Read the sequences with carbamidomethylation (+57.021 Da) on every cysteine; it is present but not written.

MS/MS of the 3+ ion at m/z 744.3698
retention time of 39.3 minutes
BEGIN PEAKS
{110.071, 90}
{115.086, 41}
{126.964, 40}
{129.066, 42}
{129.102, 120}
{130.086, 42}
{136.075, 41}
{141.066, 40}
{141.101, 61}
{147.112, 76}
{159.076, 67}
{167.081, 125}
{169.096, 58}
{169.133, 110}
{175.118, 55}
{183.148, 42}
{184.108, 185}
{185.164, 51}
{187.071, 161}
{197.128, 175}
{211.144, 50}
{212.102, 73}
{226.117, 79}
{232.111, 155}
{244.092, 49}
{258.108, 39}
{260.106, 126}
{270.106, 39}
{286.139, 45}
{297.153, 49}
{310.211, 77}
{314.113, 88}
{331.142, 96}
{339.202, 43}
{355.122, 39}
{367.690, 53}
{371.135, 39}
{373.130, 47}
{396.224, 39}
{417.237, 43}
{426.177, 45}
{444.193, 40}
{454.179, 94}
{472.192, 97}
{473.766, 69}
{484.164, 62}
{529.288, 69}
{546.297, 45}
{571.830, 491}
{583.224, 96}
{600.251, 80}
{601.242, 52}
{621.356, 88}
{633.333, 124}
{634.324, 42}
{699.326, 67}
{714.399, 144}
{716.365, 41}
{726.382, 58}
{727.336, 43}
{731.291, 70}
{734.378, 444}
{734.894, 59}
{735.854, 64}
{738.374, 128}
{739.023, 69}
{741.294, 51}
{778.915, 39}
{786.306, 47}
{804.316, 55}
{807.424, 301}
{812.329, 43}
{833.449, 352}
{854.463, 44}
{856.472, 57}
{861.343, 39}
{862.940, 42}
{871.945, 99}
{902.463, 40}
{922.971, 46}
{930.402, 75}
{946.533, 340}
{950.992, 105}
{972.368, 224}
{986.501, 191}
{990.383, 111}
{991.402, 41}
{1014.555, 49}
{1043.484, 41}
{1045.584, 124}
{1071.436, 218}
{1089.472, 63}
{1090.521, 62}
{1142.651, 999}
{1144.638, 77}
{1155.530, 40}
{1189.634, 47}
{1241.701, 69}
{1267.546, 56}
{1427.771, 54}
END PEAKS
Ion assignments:
129.07: int AG
129.10: y1-H2O
130.09: y1-NH3
141.07: int GT-H2O
147.11: y1
159.08: int GT
169.13: int VP-CO
187.07: int EG
197.13: int VP
232.11: a2
244.09: int EN
260.11: b2
286.14: int GEV
310.21: int PVL
314.11: b3-NH3
331.14: b3
367.69: y6 2+
371.14: b4-NH3
472.19: b5-NH3
473.77: y8 2+
546.30: y4
571.83: y10 2+
600.25: b6-H2O
621.36: y11 2+
633.33: y5
634.32: y18 3+
714.40: y13 2+
716.37: y6-H2O
734.38: y6
738.37: precursor-H2O 3+
778.92: y14 2+
786.31: b8-H2O
804.32: b8
807.42: y15 2+
833.45: y7
861.34: b9
862.94: y16-H2O 2+
871.95: y16 2+
946.53: y8
950.99: y18 2+
972.37: b10-H2O
986.50: y19 2+
990.38: b10
1045.58: y9
1071.44: b11-H2O
1089.47: b11
1142.65: y10
1241.70: y11
1267.55: b13-H2O
1427.77: y13
Candidate: QMAGTEGEGEVPVLVTSENRK
ID confidence: 0.99
Also possible: nothing close
Elemental formula: C92H155N27O35S
Intensity explained: 70%
Precursor neutral mass: 2230.088 Da

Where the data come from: Organisms in this study: Homo sapiens and Mus musculus. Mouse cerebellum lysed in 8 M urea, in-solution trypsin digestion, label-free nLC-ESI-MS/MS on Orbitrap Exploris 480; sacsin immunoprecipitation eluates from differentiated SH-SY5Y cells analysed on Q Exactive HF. Experimental condition: strain: C57BL/6; material: cerebellum; genotype: wild type; extract: whole tissue lysate (8 M urea); method: Orbitrap Exploris 480. Digestion: trypsin. For these spectra the fragmentation method was HCD.